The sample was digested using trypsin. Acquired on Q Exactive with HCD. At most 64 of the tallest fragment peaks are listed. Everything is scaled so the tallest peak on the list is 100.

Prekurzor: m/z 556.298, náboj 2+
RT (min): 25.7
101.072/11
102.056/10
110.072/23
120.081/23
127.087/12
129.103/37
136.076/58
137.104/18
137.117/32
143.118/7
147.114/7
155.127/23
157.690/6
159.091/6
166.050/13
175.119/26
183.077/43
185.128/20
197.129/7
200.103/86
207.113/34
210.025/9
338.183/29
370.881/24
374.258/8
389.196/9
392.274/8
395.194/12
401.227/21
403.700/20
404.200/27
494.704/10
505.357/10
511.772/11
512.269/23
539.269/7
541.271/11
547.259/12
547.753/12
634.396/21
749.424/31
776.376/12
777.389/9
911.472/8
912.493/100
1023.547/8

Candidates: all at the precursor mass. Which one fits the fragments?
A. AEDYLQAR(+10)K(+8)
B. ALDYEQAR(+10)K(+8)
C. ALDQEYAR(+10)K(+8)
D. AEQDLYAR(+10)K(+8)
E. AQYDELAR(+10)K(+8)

Result: E, AQYDELAR(+10)K(+8). Looking at matched b and y ions, we get 2 for A, 3 for B, 3 for C, 2 for D and 7 for E.

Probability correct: 0.99
Fragment ions: 101.072 immonium Q, 102.056 immonium E, 136.076 immonium Y, 137.117 y1-H2O, 155.127 y1, 183.077 b2-NH3, 185.128 internal LA, 200.103 b2, 392.274 y3, 505.357 y4, 511.772 y8-H2O²⁺, 512.269 y8-NH3²⁺, 634.396 y5, 749.424 y6, 912.493 y7